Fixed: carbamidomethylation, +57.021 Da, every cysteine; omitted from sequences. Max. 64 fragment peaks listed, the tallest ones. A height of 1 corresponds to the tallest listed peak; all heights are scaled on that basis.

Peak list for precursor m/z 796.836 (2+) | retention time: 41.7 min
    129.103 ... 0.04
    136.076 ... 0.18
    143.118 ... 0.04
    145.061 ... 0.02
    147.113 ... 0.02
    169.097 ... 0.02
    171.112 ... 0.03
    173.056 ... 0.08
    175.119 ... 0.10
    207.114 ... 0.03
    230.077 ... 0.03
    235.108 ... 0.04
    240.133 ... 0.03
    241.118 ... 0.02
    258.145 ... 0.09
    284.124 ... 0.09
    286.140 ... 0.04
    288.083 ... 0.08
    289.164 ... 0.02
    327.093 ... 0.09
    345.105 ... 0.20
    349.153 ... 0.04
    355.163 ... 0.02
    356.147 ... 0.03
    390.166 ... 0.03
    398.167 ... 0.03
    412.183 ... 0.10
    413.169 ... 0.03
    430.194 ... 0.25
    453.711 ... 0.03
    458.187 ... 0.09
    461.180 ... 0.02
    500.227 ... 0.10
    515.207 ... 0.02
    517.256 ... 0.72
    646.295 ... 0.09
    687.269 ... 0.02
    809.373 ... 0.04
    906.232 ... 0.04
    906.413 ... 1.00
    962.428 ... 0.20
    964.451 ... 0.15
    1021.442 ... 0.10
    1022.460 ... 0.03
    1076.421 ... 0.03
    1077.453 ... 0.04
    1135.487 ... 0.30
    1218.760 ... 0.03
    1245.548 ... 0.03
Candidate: GDDGINDPYEPMNR
P(correct): 99%
Molecular formula: C65H97N19O26S | Monoisotopic mass: 1591.6573 Da | Intensity explained: 74% | Cleavages seen: 10 of 13 | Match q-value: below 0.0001 | From protein: VacJ family lipoprotein (Pden_2035, A1B3N3) | Residues: 24-37 | Organism: Paracoccus denitrificans | Observed mass: 1591.657 Da | Stretches of unproven order: G1-D2, P8-Y9, P11-M12
Peak labels: 175.12 is y1 +R, 289.16 is y2 +N, 517.26 is y4 +PM, 646.30 is y5 +E, 906.41 is y7 +PY, 453.71 is y7²⁺, 1021.44 is y8 +D, 1135.49 is y9 +N, 173.06 is b2 +GD, 288.08 is b3 +D, 345.11 is b4 +G, 458.19 is b5 +I, 1076.42 is b10, 500.23 is y4-NH3, 327.09 is b4-H2O, 145.06 is a2, 430.19 is a5, 143.12 is int GI-CO, 171.11 is int GI, 230.08 is int ND, 286.14 is int DGI, 390.17 is int PYE, 136.08 is imm Y

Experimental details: The specimen is from Paracoccus denitrificans PD1222. Sample conditions: strain: PD1222; material: cells; time: mid-exponential phase; extract: SDS lysate, tryptic peptides (SP3). Proteins were digested with trypsin. Data acquired on Q Exactive.